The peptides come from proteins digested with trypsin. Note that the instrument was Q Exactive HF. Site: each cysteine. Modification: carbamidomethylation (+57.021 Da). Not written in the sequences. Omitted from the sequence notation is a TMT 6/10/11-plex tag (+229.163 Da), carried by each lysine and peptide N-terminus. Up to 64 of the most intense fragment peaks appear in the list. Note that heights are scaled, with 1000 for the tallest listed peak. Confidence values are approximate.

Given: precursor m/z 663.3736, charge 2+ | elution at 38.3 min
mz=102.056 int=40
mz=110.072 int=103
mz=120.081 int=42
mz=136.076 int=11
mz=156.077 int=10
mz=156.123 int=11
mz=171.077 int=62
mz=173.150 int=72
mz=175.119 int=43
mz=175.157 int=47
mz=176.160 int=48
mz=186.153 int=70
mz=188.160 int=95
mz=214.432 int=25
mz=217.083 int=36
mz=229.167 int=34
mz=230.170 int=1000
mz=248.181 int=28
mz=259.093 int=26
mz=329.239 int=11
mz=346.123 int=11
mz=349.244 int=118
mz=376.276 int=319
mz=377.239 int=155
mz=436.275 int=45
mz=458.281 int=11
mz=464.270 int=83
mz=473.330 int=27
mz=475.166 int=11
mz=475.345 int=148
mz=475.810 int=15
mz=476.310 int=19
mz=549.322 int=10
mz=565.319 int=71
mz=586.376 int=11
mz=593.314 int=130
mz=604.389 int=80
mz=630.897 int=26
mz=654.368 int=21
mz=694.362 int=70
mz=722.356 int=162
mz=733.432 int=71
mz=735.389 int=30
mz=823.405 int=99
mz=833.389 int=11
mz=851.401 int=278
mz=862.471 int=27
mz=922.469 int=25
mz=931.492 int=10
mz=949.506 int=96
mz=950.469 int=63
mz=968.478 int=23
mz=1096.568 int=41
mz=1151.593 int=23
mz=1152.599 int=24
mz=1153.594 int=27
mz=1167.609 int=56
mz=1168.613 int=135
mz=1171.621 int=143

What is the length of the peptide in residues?
7 residues in total.

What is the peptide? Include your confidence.
FSEEEVK (0.99)

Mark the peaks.
y1 at 376.276 | y2 at 475.345 | y3 at 604.389 | y4 at 733.432 | y5 at 862.471 | y6 at 949.506 | b1 at 377.239 | b2 at 464.270 | b3 at 593.314 | b4 at 722.356 | b5 at 851.401 | b6 at 950.469 | y3-18 at 586.376 | y6-18 at 931.492 | b5-18 at 833.389 | a1 at 349.244 | a2 at 436.275 | a3 at 565.319 | a4 at 694.362 | a5 at 823.405 | a6 at 922.469 | precursor-18^2 at 654.368 | int. SE at 217.083 | int. EE at 259.093 | int. SEE at 346.123 | int. SEEE at 475.166 | imm(E) at 102.056 | imm(F) at 120.081 | intact tag at 230.170

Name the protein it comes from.
Myosin regulatory light chain 10 (Myl10, Q62082), residues 166 to 172.

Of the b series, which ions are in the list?
b1, b2, b3, b4, b5 and b6.